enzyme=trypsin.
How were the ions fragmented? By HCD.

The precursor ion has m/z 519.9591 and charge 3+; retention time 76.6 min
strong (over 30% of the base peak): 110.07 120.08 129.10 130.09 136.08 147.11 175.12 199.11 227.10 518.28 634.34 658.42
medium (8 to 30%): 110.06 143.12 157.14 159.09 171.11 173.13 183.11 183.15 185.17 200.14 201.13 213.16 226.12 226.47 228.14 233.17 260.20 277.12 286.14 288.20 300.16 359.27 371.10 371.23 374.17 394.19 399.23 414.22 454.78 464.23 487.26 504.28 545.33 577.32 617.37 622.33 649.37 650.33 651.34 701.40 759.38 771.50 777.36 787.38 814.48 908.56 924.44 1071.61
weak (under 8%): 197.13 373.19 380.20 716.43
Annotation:
- y(1), 147.11
- y(2), 260.20
- y(3), 359.27
- y(5), 545.33
- y(6), 658.42
- y(7), 771.50
- y(8), 908.56
- y(8)++, 454.78
- y(9), 1071.61
- b(2), 227.10
- b(3), 374.17
- b(4), 487.26
- b(5), 650.33
- b(6), 787.38
- b(6)++, 394.19
- y(1)-H2O, 129.10
- y(1)-NH3, 130.09
- a(2), 199.11
- a(5), 622.33
- internal LG-CO, 143.12
- internal LG, 171.11
- internal VI-CO, 185.17
- internal VI, 213.16
- internal EF, 277.12
- internal GEV, 286.14
- internal LGE, 300.16
- internal LGEV, 399.23
- internal LYH, 414.22
- immonium H, 110.07
- immonium F, 120.08
- immonium Y, 136.08
Best match: PEFLYHILGEVIK
Estimated probability: 99%
Mass error: -3.1 ppm
Explained intensity: 64%
Bond coverage: 10 of 12
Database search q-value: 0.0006
Termini: one end was not made by the enzyme